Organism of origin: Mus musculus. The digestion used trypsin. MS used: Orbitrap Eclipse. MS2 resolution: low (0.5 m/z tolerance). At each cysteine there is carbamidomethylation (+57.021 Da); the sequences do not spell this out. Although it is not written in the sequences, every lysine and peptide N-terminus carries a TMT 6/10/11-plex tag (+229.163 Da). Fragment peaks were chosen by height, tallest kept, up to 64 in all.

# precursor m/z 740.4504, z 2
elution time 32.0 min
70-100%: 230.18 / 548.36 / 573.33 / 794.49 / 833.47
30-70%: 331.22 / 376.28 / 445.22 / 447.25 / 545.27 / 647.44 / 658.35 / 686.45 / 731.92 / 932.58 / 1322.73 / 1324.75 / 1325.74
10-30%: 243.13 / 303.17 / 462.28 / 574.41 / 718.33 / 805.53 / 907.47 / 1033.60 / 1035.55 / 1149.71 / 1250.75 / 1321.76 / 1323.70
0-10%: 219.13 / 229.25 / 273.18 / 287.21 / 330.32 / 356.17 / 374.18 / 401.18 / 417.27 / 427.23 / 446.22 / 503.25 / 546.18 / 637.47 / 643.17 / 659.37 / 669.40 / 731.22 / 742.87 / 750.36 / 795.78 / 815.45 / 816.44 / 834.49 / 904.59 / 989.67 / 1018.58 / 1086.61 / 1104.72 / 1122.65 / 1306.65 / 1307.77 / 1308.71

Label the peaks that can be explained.
- 376.28: y1
- 447.25: y2
- 548.36: y3
- 647.44: y4
- 794.49: y5
- 907.47: y6
- 1035.55: y7
- 1149.71: y8
- 331.22: b1
- 445.22: b2
- 573.33: b3
- 686.45: b4
- 833.47: b5
- 932.58: b6
- 1033.60: b7
- 1104.72: b8
- 1018.58: y7-17
- 427.23: b2-18
- 669.40: b4-17
- 815.45: b5-18
- 816.44: b5-17
- 1086.61: b8-18
- 303.17: a1
- 417.27: a2
- 545.27: a3
- 805.53: a5
- 904.59: a6
- 731.92: p-18^2
- 446.22: b2 M+1
- 574.41: b3 M+1
- 834.49: b5 M+1

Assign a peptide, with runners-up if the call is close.
1) TNQIFVTAK, very strong

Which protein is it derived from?
NPC1-like intracellular cholesterol transporter 1 (Npc1l1, Q6T3U4), residues 407 to 415.

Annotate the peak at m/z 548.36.
m/z: 548.36 | Ion: y3 | Description: the last 3 residues (TAK), charge 1+